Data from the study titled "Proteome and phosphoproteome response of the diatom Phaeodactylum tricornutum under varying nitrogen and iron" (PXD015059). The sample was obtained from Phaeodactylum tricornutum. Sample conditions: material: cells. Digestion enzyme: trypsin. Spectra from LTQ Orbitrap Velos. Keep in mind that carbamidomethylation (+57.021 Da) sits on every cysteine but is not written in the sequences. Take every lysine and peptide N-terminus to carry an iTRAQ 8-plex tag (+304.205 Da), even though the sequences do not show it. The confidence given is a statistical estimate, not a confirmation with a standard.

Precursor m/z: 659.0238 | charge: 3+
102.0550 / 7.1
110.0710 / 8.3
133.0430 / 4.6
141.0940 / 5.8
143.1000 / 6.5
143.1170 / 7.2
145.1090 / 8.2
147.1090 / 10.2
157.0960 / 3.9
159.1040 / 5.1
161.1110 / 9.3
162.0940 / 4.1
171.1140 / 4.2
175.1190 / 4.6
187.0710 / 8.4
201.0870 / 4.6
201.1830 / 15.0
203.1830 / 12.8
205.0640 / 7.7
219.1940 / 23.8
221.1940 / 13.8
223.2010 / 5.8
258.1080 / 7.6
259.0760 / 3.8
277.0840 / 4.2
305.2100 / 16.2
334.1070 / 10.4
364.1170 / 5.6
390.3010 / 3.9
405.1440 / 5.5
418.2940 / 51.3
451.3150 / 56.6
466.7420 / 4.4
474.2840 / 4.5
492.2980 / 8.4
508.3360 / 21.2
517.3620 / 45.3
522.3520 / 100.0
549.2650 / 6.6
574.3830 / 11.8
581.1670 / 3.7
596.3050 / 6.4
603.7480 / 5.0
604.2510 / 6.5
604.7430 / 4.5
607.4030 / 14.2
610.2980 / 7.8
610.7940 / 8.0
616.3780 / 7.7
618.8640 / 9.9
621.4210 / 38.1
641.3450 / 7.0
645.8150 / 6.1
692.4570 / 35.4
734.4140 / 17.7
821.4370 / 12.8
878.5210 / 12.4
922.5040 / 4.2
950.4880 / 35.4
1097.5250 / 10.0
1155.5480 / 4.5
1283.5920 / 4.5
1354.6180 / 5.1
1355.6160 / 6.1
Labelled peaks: 451.3150 -> y1; 522.3520 -> y2; 621.4210 -> y3; 692.4570 -> y4; 878.5210 -> y6; 418.2940 -> b1; 517.3620 -> b2; 574.3830 -> b3; 734.4140 -> b4; 821.4370 -> b5; 950.4880 -> b6; 1097.5250 -> b7; 1283.5920 -> b9; 1354.6180 -> b10; 390.3010 -> a1; 157.0960 -> int(VG); 187.0710 -> int(GE); 201.0870 -> int(EA); 205.0640 -> int(M[+15.9949]G); 258.1080 -> int(GEA); 277.0840 -> int(EM[+15.9949]); 334.1070 -> int(EM[+15.9949]G); 364.1170 -> int(SEM[+15.9949]); 405.1440 -> int(M[+15.9949]GEA); 102.0550 -> imm E; 133.0430 -> imm C(cam); 305.2100 -> tag ion; 1355.6160 -> b10 iso1
Best match: LVGCSEM[+15.9949]GEAVAK 99%
Modifications: oxidation on M7 | Elemental formula: C69[13C]14H143N21[15N]2O27S2 | Precursor mass error: +6.1 ppm | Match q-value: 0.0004 | Protein's organism: Phaeodactylum tricornutum | Measured neutral mass: 1974.050 Da